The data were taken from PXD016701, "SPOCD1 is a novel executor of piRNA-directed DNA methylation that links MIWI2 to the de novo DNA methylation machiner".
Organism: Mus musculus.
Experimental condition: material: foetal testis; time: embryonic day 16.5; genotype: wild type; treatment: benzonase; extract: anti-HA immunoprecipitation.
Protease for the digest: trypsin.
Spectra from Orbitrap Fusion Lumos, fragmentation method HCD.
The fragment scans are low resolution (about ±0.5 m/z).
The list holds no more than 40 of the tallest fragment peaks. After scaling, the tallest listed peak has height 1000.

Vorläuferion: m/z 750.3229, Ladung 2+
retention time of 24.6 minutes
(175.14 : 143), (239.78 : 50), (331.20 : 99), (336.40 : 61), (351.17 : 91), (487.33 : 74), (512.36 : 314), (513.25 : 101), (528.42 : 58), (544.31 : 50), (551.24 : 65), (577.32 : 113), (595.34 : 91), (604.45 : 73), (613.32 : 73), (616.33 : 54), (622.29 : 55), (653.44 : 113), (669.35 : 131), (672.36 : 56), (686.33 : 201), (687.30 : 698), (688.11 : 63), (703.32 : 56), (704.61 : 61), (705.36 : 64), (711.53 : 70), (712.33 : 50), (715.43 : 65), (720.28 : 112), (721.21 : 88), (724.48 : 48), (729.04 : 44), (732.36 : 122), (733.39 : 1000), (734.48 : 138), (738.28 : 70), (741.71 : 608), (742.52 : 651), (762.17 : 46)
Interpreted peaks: {"precursor-H2O++": 741.71, "y9++": 512.36, "y1": 175.14, "y7-H2O": 720.28, "y4": 487.33, "y7": 738.28, "b5-NH3": 616.33, "y5": 544.31, "b6": 762.17}
Interpretation: NC[+57.0215]SDREGHGPNTR (prob. 99%)
Mods: carbamidomethylation on C2
Monoisotopic mass: 1498.6331 Da
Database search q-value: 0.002
Species: Mus musculus
Precursor neutral mass: 1498.631 Da
Residues whose order the peaks leave open: N1-D4, R5-E6, G7-H8, P10-T12